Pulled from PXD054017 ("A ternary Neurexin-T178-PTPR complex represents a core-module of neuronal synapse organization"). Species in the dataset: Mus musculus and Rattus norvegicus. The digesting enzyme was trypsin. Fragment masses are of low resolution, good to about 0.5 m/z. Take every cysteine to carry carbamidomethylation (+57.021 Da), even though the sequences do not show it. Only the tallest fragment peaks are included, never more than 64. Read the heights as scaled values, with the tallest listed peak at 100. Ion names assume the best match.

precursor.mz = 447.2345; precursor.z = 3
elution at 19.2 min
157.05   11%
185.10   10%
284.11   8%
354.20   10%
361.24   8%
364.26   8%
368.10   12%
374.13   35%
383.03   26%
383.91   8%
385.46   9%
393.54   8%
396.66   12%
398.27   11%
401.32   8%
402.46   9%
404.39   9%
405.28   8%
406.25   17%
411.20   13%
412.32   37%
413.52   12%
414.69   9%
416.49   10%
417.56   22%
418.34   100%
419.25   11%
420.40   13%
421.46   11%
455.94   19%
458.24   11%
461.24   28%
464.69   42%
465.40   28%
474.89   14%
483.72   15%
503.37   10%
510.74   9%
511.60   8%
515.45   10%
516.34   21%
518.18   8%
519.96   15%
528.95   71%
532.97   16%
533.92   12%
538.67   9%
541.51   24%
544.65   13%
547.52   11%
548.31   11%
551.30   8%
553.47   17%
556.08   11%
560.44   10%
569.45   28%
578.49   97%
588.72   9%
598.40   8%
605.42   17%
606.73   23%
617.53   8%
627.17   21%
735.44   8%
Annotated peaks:
y4 374.13
y5 461.24
y7 605.42
y9^2+ 416.49
y10^2+ 464.69
y11^2+ 528.95
y12^2+ 578.49
y13^2+ 627.17
y13^3+ 418.34
b2 185.10
b3 284.11
b4 412.32
b7 735.44
b10^2+ 483.72
Proposed sequence: SPVKPPEGSSGAAR [probable]
PTMs: none; Molecular formula: C56H94N18O20; Calculated mass: 1338.6892 Da; Mass error: -5.6 ppm; Matched intensity: 44%; Backbone bonds with an ion: 8 of 13; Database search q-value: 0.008; Precursor neutral mass: 1338.682 Da